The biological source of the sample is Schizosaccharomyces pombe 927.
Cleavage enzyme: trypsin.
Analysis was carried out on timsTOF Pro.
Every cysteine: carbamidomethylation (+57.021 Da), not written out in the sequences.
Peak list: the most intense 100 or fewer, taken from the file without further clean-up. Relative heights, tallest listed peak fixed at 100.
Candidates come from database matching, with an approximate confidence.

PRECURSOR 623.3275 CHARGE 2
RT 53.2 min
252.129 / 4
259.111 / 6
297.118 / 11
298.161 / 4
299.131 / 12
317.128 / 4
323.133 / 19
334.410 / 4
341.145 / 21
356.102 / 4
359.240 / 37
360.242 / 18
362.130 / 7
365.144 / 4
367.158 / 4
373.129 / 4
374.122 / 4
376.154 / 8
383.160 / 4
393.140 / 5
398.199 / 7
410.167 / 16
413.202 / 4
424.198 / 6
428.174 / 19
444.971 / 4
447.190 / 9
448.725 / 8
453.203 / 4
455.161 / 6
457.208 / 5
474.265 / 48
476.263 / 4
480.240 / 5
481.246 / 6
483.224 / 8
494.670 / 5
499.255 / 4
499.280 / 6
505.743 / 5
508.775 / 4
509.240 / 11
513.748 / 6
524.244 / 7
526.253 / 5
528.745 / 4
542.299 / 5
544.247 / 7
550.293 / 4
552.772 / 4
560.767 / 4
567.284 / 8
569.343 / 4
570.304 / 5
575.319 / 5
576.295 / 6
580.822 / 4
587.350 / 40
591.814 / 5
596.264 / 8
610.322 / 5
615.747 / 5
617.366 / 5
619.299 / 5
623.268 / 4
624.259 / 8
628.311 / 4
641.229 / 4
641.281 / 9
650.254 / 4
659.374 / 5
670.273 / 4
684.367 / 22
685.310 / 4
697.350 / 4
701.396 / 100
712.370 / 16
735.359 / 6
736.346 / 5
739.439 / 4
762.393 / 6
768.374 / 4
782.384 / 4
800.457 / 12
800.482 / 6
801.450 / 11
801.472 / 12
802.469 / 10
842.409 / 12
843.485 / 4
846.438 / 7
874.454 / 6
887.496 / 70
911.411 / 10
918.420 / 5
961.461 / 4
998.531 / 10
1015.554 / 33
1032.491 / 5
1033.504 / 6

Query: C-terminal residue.
Arginine (R)

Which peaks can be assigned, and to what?
701.396 → y6
887.496 → y8
474.265 → y4
587.350 → y5
359.240 → y3
1015.554 → y9
684.367 → y6-NH3
341.145 → b3-H2O
428.174 → b4-H2O
360.242 → y3 M+1
800.457 → y7
998.531 → y9-NH3
641.281 → b6-H2O
499.280 → y9-H2O(2+)
550.293 → y10-NH3(2+)

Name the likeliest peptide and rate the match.
1) ETQSVNLN[+0.9840]ALR 0.99